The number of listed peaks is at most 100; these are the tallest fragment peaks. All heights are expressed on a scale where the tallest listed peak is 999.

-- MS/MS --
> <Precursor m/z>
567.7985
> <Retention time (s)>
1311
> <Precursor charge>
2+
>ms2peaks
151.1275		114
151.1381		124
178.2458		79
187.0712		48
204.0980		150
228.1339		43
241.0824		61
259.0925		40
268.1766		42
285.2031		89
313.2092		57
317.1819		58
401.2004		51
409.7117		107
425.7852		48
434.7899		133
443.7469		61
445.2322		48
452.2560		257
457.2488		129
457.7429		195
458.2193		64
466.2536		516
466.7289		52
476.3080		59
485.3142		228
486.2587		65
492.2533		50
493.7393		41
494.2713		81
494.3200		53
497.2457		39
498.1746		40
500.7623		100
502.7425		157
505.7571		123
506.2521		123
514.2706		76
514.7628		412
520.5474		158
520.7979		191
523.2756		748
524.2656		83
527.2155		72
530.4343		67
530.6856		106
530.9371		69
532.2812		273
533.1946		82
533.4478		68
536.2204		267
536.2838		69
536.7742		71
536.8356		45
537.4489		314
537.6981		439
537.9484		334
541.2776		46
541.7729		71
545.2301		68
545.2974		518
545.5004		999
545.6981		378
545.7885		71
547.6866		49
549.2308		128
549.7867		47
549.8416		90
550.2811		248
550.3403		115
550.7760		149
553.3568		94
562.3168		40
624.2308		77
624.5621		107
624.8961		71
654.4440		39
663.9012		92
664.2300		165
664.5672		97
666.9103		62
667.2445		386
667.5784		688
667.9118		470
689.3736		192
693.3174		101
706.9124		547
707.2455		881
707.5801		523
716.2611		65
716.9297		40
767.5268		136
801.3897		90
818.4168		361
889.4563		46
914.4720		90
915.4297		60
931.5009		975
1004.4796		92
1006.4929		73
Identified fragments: 204.0980 [y2 +NA], 317.1819 [y3 +I], 1006.4929 [y8], 285.2031 [b2 +KR], 689.3736 [b5 +FEQ], 818.4168 [b6 +E], 409.7117 [b6^2], 931.5009 [b7 +I], 466.2536 [b7^2], 523.2756 [b8^2 +N], 187.0712 [y2-NH3], 268.1766 [b2-NH3], 801.3897 [b6-NH3], 401.2004 [b6-NH3^2], 914.4720 [b7-NH3], 457.2488 [b7-H2O^2], 457.7429 [b7-NH3^2], 514.2706 [b8-H2O^2], 514.7628 [b8-NH3^2]
Peptide matches:
* KRFEQEINA - high, 99%
PTMs: none; Chemical formula: C49H79N15O16; Calculated monoisotopic mass: 1133.5829 Da; Mass error: -0.4 ppm; Explained intensity: 25%; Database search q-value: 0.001; Protein match: Serine/threonine-protein kinase 10 (STK10, O94804); Location: 596-604; Organism: Homo sapiens; Measured neutral mass: 1133.582 Da; Stretches of unproven order: F3-Q5

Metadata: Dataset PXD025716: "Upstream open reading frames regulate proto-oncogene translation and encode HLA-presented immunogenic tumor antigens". organism=Homo sapiens. Sample details: material: CD34-enriched hematopoietic progenitor cells from mobilized blood; clinical group: benign (no hematological malignancy); extract: HLA class I peptides (W6/32 immunoaffinity); method: nano-LC-MS/MS, Orbitrap Fusion Lumos, CID, positive. The peptides under study were measured in the absence of a protease digestion step. Fragmentation was carried out by CID.